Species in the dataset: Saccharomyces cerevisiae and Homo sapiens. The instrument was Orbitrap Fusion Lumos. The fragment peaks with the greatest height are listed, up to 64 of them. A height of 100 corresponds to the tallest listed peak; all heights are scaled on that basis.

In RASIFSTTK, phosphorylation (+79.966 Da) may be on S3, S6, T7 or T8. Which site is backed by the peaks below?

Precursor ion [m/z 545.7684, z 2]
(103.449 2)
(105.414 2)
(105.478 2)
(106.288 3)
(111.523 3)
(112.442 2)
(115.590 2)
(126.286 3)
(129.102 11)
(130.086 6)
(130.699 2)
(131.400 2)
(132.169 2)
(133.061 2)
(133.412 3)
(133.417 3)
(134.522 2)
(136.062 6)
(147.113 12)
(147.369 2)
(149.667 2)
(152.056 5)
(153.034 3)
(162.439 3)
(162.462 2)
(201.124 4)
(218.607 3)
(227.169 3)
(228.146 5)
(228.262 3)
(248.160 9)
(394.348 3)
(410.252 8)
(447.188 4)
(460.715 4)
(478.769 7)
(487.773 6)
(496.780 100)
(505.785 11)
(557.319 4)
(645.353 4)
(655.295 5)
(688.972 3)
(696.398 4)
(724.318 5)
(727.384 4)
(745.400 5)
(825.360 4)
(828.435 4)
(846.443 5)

The site that agrees with b5 at 655.295 and y6 at 696.398 is S3 and not S6. For b5 at 655.295 and y6 at 696.398, S3 gives a match and placement on T7 gives none. There is a fit between y2 at 248.160, b5 at 655.295 and y6 at 696.398 and S3, and none between y2 at 248.160, b5 at 655.295 and y6 at 696.398 and T8. With the modification at S3, the peptide reads RAS[+79.9663]IFSTTK.

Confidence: confident
Fragment ions:
  129.102 y1-H2O
  130.086 y1-NH3
  147.113 y1
  228.146 b2
  248.160 y2
  410.252 b4-H3PO4
  496.780 parent-H3PO4++
  557.319 b5-H3PO4
  655.295 b5
  696.398 y6
  724.318 b6-H2O
  745.400 b7-H3PO4
  825.360 b7-H2O
  846.443 b8-H3PO4